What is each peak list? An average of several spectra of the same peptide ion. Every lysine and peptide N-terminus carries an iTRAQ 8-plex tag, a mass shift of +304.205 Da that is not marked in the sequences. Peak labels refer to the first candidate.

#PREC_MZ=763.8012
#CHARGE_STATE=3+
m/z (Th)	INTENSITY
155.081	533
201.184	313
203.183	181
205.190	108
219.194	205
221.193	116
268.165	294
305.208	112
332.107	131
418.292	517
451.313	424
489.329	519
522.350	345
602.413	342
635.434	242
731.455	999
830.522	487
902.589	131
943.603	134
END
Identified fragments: 451.313 y1, 522.350 y2, 635.434 y3, 902.589 y6, 418.292 b1, 489.329 b2, 602.413 b3, 731.455 b4, 830.522 b5, 943.603 b6, 155.081 internal-PG, 268.165 internal-LPG, 332.107 internal-SED, 305.208 cleaved tag
Top candidate: LALEVLSEDLPGILAK (prob. 99%)
Modified residues: only the fixed ones
Monoisotopic mass: 2288.3817 Da
Intensity explained: 85%
Bonds covered: 10 of 15
Protein's organism: Arabidopsis thaliana

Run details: Origin (species): Arabidopsis thaliana. Fragmentation was carried out by HCD.